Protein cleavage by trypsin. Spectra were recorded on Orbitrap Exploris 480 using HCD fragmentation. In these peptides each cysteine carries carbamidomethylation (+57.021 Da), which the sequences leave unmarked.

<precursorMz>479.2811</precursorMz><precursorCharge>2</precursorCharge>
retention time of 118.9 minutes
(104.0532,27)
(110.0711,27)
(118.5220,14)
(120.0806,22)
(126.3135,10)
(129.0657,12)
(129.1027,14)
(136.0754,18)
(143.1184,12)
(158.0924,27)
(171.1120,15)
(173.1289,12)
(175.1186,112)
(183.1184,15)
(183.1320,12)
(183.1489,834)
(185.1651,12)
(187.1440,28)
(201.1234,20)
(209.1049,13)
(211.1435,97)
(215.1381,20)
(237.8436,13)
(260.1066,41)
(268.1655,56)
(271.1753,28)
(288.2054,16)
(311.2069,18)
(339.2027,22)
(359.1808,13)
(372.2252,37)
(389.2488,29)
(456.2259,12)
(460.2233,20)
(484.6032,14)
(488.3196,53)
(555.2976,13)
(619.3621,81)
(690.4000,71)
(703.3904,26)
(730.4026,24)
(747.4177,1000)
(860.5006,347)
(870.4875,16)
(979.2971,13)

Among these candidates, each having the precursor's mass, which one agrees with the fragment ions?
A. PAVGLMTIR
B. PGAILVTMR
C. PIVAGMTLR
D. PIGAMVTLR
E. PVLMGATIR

Candidate D: PIGAMVTLR. Matching b and y ions: 6 for A, 4 for B, 6 for C, 11 for D and 4 for E.

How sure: 99%
What each peak is:
m/z 747.4177: y(7)
m/z 183.1489: a(2)
m/z 860.5006: y(8)
m/z 175.1186: y(1)
m/z 211.1435: b(2)
m/z 619.3621: y(5)
m/z 690.4000: y(6)
m/z 268.1655: b(3)
m/z 488.3196: y(4)
m/z 260.1066: internal-GAM
m/z 372.2252: y(3)-NH3
m/z 389.2488: y(3)
m/z 187.1440: internal-TL-CO
m/z 271.1753: y(2)-NH3
m/z 104.0532: imm M
m/z 158.0924: y(1)-NH3
m/z 339.2027: b(4)
m/z 201.1234: internal-VT
m/z 215.1381: internal-TL
m/z 311.2069: a(4)
m/z 288.2054: y(2)
m/z 171.1120: internal-IG
m/z 129.0657: internal-GA
m/z 143.1184: internal-IG-CO
m/z 173.1289: internal-VT-CO